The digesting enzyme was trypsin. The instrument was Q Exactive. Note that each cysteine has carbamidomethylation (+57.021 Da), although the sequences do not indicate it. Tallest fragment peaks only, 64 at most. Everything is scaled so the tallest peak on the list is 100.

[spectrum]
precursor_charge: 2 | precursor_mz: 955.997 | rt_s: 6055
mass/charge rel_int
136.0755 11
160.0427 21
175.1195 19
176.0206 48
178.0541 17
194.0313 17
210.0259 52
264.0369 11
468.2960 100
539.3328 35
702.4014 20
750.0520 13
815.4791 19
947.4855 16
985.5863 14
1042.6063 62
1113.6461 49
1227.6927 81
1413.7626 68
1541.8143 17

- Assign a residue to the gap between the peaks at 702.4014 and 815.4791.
  Gap of 113.0777 observed, consistent with residue mass 113.0841 for leucine or isoleucine (L/I).

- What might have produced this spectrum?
  1. GPNTQWNAGGLLYAPPVR, probability 99%

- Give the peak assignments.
  468.2960 = y4, 1227.6927 = y12, 1413.7626 = y13, 1042.6063 = y10, 1113.6461 = y11, 539.3328 = y5, 702.4014 = y6, 815.4791 = y7, 175.1195 = y1, 1541.8143 = y14, 947.4855 = precursor-NH3^2, 985.5863 = y9, 136.0755 = imm(Y)

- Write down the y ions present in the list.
  y1, y4, y5, y6, y7, y9, y10, y11, y12, y13 and y14.